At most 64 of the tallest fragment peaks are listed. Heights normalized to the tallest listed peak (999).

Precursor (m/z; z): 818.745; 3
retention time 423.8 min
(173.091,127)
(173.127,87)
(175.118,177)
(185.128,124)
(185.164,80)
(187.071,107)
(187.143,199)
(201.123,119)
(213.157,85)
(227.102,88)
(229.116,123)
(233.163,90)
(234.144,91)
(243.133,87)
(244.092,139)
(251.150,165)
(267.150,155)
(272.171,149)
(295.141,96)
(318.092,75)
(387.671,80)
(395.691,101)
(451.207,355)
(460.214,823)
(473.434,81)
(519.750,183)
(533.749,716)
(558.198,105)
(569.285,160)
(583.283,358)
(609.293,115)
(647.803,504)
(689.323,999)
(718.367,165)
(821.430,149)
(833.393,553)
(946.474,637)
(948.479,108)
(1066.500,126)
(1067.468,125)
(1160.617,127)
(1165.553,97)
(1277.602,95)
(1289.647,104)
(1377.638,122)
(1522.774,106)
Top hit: HLSDHLSEFVETILDDLQQSK - 99%
PTMs: none | Monoisotopic mass: 2453.2074 Da | Matched intensity: 69% | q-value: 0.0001 | From protein: U5 small nuclear ribonucleoprotein 200 kDa helicase (TRIADDRAFT_51100, B3SBW2) | Order not shown by the fragments: H1-L2, S3-S7, T12-I13, D16-Q19, S20-K21
Fragment assignments: 689.323 [b12-H2O++], 460.214 [b8++], 533.749 [b9++], 946.474 [y8], 833.393 [y7], 647.803 [b11++], 583.283 [b10++], 451.207 [b8-H2O++], 718.367 [y6], 251.150 [b2], 1160.617 [y10], 173.091 [y3-NH3++], 1066.500 [b9], 229.116 [VE internal], 1377.638 [b12-H2O], 201.123 [LS internal], 1289.647 [y11], 395.691 [b7++], 1165.553 [b10], 234.144 [y2], 173.127 [LS-CO internal]

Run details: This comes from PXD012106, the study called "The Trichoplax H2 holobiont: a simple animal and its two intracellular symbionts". Organism(s): Trichoplax sp. H2. Experimental condition: material: whole animals. enzyme=trypsin. The mass spectrometer used was Q Exactive, with HCD as the fragmentation method.